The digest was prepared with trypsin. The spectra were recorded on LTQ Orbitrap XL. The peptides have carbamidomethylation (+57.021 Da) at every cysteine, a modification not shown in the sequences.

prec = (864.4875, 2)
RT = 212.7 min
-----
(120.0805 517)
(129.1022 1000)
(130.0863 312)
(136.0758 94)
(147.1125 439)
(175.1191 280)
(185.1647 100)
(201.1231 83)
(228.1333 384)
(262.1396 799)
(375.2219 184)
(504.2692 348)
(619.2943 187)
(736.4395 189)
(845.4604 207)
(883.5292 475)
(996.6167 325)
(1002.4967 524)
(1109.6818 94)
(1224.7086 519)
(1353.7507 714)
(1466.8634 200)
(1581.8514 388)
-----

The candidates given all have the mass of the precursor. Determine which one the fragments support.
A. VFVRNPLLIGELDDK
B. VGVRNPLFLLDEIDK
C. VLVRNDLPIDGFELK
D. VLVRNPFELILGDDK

Candidate B, VGVRNPLFLLDEIDK.

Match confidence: 0.99
Marked peaks: 129.1022 [a2], 262.1396 [y2], 1353.7507 [b12], 1224.7086 [b11], 120.0805 [Imm-F], 883.5292 [b8], 147.1125 [y1], 1581.8514 [b14], 504.2692 [y4], 996.6167 [b9], 130.0863 [y1-NH3], 845.4604 [y7], 1466.8634 [b13], 736.4395 [b7], 619.2943 [y5], 375.2219 [y3], 1109.6818 [b10]